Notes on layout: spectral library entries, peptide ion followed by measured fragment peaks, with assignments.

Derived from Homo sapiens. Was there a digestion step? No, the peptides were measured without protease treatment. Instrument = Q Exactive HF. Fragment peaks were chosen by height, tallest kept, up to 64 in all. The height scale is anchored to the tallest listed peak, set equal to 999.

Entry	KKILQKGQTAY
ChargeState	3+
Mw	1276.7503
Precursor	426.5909
M/Z        height     label
91.055     52
97.029     48
100.113    135
119.050    38
129.103    310        b_2^2
130.745    47
133.086    52
136.062    188
136.076    739        imm. Y
139.073    49
145.098    55
147.044    39
153.055    41
165.055    524
182.082    999        y_1
184.074    59
185.118    71
201.136    65
203.128    232
211.145    62
219.136    61
239.150    77
240.171    45         b_2-NH3
242.139    164
253.119    87         y_2
257.198    58         b_2
277.139    57
289.139    87
338.804    110
340.117    64
345.178    45
366.132    121
370.283    99         b_3
371.168    44
381.085    59
383.158    50
390.179    99
409.174    232
454.291    44         b_8-NH3^2
468.257    48
483.366    73         b_4
486.268    95
585.996    130
611.426    113        b_5
813.567    73
851.518    66
852.464    143
884.606    53
924.594    155        b_8
933.589    71
950.616    117
973.584    163
980.626    130
990.609    329
995.638    96
1007.638   333        b_9-H2O
1016.625   210
1025.650   150        b_9
1033.652   258
1051.664   218
1061.650   144
1068.691   299        a_10
1078.665   187        b_10-H2O
1096.685   386        b_10
Chance of being right: 0.99